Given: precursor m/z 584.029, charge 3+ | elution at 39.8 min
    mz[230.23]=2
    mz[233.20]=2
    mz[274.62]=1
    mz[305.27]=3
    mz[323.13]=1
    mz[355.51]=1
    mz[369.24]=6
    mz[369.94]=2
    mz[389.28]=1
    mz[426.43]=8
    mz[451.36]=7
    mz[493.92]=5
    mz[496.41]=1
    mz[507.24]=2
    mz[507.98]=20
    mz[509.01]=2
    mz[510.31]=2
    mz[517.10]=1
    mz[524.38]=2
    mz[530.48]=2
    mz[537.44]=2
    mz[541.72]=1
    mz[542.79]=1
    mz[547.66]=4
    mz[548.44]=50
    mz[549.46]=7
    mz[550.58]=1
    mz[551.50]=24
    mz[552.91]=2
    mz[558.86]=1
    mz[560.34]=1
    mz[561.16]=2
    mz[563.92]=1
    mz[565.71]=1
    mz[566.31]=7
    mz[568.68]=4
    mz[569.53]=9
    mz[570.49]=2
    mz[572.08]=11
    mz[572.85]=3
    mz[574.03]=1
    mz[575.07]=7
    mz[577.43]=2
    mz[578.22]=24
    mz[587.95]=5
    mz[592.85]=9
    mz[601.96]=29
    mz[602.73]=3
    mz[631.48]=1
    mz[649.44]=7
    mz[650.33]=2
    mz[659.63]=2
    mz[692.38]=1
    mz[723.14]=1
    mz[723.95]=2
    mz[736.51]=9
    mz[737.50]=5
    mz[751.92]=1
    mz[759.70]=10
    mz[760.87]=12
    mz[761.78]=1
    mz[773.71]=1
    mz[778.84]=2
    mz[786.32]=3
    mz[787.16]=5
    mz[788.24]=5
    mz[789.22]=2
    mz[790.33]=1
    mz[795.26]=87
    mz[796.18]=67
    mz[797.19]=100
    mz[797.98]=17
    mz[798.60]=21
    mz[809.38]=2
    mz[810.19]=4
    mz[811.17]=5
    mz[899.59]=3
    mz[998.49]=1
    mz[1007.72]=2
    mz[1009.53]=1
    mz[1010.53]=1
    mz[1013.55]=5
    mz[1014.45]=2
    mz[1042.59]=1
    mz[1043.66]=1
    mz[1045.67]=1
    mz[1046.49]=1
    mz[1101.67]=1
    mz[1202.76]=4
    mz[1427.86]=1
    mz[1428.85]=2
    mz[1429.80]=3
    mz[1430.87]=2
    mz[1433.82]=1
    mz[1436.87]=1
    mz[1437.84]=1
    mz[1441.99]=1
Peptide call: (tmtpro)-K(tmtpro)NYSTPK(tmtpro) (0.99)
Mods: a TMTpro tag on the N-terminus, a TMTpro tag on K1 and a TMTpro tag on K7 | Molecular formula: C61[13C]21H135N13[15N]6O21 | Calculated mass: 1749.0607 Da | Intensity explained: 30% | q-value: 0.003 | Protein match: Ubiquitin-ribosomal protein eS31 fusion protein (RpS27A, P15357) | Species: Drosophila melanogaster | Measured neutral mass: 1749.065 Da
Fragment matches: b2++ at 426.43, y1 at 451.36, b3++ at 507.98, y2 at 548.44, y2 isotope at 549.46, b4++ at 551.50, prec-H2O+++ at 578.22, b5-H2O++ at 592.85, b5++ at 601.96, y3 at 649.44, y3 isotope at 650.33, y4 at 736.51, y5 at 899.59, y6 at 1013.55, y6 isotope at 1014.45, b5 at 1202.76

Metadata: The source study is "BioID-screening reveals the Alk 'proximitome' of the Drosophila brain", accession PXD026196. The analysed material came from Drosophila melanogaster. Proteins were subjected to digestion with trypsin. The mass spectrometer used was Orbitrap Fusion Lumos, with CID as the fragmentation method. MS2 resolution: low (0.5 m/z tolerance).